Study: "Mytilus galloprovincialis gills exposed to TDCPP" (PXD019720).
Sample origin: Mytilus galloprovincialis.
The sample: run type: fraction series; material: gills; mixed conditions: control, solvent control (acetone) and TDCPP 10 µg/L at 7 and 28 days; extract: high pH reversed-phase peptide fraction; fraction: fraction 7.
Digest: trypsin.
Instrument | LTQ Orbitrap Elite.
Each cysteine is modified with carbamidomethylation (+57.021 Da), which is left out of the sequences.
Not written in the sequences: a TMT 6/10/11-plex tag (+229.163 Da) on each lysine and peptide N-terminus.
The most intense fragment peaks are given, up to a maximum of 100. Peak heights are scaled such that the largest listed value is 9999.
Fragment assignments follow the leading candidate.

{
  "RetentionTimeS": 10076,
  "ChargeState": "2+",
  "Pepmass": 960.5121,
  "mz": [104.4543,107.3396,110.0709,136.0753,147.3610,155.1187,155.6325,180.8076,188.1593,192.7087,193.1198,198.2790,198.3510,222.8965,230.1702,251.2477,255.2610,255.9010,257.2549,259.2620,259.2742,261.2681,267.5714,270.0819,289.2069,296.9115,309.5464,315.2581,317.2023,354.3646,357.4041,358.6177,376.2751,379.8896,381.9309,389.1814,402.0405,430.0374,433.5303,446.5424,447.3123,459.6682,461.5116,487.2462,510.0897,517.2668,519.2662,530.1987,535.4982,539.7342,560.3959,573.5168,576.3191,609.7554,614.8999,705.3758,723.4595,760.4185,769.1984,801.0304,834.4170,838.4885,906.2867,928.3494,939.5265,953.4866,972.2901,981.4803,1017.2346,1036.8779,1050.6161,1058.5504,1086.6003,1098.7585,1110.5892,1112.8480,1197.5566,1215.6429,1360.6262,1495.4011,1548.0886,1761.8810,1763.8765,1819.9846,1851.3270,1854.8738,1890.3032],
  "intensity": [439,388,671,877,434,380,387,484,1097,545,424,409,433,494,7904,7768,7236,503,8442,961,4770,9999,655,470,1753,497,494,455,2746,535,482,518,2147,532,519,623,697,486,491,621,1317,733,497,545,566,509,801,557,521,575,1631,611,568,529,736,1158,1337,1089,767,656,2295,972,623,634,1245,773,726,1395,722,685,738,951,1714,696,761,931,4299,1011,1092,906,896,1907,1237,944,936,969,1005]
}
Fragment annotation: 376.2751 is y1, 447.3123 is y2, 560.3959 is y3, 723.4595 is y4, 838.4885 is y5, 939.5265 is y6, 1086.6003 is y7, 1215.6429 is y8, 317.2023 is b1, 705.3758 is b4, 834.4170 is b5, 981.4803 is b6, 1197.5566 is b8, 1360.6262 is b9, 289.2069 is a1, 953.4866 is a6, 389.1814 is internal-PYQ, 136.0753 is immonium Y, 230.1702 is tag ion
Possible peptides:
1. SPYQEFTDYLAK (99%)
Elemental formula: C84[13C]8H136N16[15N]2O26 | Calculated monoisotopic mass: 1919.0082 Da | Share of listed intensity explained: 31% | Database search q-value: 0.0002 | Taxon: Mytilus galloprovincialis | Observed mass: 1919.010 Da